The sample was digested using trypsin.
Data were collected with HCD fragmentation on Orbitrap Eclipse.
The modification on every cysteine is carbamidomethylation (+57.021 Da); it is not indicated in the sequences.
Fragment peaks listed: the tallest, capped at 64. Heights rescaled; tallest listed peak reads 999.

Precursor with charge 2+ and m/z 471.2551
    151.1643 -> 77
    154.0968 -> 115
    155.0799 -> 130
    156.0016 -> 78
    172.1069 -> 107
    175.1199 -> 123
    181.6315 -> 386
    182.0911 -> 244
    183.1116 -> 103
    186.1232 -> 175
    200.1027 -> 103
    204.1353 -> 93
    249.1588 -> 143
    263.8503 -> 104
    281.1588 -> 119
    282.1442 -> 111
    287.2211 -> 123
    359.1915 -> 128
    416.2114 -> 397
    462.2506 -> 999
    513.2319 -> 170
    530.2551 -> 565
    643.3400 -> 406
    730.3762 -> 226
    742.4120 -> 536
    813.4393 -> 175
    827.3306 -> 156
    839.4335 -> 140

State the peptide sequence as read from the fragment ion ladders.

The neutral mass calculated from the precursor m/z 471.2551 and charge 2+ is 940.496 Da.

y series, C-terminal residue first, counted from water plus a proton (19.018):
y? 359.1915: +340.1737 = residues not identified by this step
y? 416.2114: +57.0199 = G
y? 530.2551: +114.0437 = N
y? 643.3400: +113.0849 = L/I
y? 742.4120: +99.0720 = V
y? 813.4393: +71.0273 = A
Final y -> MH+: 128.06 = Q

That gives QAVLNG<gap 340.1737>; these steps do not settle the rest. Leu and Ile weigh the same, so both are written L.

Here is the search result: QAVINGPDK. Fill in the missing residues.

340.1737 Da is PDK, whose residues add up to 340.175.
Calculated mass 940.498 Da; observed 940.496 Da.

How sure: 0.99
Interpreted peaks: parent-H2O 2+ = 462.2506 | y5 = 530.2551 | y7 = 742.4120 | y6 = 643.3400 | y4 = 416.2114 | b2-H2O = 182.0911 | y8 = 813.4393 | y5-NH3 = 513.2319 | int(GP) = 155.0799 | y3 = 359.1915 | b3-H2O = 281.1588 | b3-NH3 = 282.1442 | a2 = 172.1069 | b2 = 200.1027